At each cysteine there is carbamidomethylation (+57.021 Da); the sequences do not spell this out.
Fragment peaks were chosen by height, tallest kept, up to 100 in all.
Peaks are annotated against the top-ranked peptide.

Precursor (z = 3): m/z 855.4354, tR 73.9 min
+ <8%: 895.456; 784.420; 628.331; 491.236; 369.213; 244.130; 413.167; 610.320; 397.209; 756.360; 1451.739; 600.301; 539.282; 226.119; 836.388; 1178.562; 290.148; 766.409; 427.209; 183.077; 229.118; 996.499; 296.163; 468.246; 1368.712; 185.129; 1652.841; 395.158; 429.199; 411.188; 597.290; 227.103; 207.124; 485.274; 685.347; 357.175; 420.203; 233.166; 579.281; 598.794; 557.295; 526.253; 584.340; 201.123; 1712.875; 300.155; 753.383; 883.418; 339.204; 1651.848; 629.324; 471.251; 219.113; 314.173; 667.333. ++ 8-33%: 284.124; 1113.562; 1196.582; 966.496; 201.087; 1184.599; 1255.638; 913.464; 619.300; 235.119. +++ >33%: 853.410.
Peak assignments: 420.203: y3 +NMR, 491.236: y4 +A, 619.300: y5 +Q, 756.360: y6 +H, 853.410: y7 +P, 427.209: y7 2+, 966.496: y8 +I, 1113.562: y9 +F, 1184.599: y10 +A, 1255.638: y11 +A, 1368.712: y12 +I, 1651.848: y15 +PAD, 201.087: b2 +EA, 314.173: b3 +L, 429.199: b4 +D, 557.295: b5 +K, 628.331: b6 +A, 685.347: b7 +G, 784.420: b8 +V, 913.464: b9 +E, 1196.582: b12 +PAD, 598.794: b12 2+, 1451.739: b15 +IAA, 836.388: y7-NH3, 183.077: b2-H2O, 296.163: b3-H2O, 411.188: b4-H2O, 539.282: b5-H2O, 610.320: b6-H2O, 766.409: b8-H2O, 895.456: b9-H2O, 1178.562: b12-H2O, 185.129: AL internal, 201.123: LD-CO internal, 207.124: PH-CO internal, 219.113: AF internal, 227.103: EP internal, 229.118: LD internal, 235.119: PH internal, 244.130: DK internal, 284.124: PAD internal, 290.148: AAF internal, 300.155: ALD internal, 357.175: AGVE internal, 397.209: VEPA internal, 413.167: EPAD internal, 468.246: PADIA internal, 1652.841: y15 isotope
Possible identities: {"EALDKAGVEPADIAAFIPHQANMR": "99%"}
Mods: none; Elemental formula: C112H178N32O35S; Mass error: -0.4 ppm; Bond coverage: 18 of 23; Neutral mass: 2563.284 Da; Order taken from the database: E1-A2, P10-D12, N22-R24

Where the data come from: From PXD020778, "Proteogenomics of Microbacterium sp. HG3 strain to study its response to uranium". The sample material stems from Microbacterium sp. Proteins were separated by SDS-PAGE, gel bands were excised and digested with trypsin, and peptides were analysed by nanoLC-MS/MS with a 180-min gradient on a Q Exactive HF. Experimental condition: strain: HG3. Enzyme: trypsin. MS used: Q Exactive HF.